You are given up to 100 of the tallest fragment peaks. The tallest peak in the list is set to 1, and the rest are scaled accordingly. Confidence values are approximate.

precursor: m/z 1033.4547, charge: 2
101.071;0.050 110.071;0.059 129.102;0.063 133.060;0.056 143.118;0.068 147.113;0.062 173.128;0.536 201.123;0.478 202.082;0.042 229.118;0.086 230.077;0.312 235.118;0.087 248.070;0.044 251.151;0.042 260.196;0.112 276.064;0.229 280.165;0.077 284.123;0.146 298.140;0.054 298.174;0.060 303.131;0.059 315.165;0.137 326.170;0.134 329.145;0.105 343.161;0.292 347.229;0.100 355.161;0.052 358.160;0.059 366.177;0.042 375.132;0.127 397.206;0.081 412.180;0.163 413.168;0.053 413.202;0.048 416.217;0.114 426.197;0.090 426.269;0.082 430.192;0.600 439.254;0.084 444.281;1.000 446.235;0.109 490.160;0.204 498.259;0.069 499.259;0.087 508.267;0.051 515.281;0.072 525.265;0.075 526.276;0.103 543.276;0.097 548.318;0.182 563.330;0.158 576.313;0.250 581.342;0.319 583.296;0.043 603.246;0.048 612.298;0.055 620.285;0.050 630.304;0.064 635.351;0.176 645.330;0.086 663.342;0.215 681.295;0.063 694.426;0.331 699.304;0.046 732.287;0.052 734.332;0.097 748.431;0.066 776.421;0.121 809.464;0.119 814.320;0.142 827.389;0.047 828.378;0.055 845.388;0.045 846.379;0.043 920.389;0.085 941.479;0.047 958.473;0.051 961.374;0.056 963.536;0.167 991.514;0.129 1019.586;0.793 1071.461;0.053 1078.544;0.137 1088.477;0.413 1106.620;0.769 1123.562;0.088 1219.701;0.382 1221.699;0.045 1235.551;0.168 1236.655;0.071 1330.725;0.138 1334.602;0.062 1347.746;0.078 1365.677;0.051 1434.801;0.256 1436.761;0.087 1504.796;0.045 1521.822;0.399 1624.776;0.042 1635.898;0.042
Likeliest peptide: DC[Carbamidomethyl]VDIEVFPAGENTEDQK (0.90)
Chemical formula: C86H132N22O35S
Monoisotopic mass: 2064.8946 Da
Intensity explained: 13%
Cleavages seen: 11 of 17
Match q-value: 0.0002
Precursor neutral mass: 2064.895 Da
Peak identities:
| m/z | ion |
|---|---|
| 101.071 | immonium Q |
| 129.102 | y1-H2O |
| 147.113 | y1 |
| 248.070 | a2 |
| 276.064 | b2 |
| 375.132 | b3 |
| 490.160 | b4 |
| 603.246 | b5 |
| 620.285 | y5 |
| 732.287 | b6 |
| 734.332 | y6 |
| 846.379 | y15++ |
| 920.389 | y8 |
| 1071.461 | y10-NH3 |
| 1088.477 | y10 |
| 1235.551 | y11 |
| 1334.602 | y12 |

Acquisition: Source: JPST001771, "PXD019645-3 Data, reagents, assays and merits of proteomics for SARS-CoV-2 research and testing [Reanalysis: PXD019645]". Recorded for this sample: material: cells. The sample was digested using trypsin. The instrument used was Orbitrap Fusion Lumos.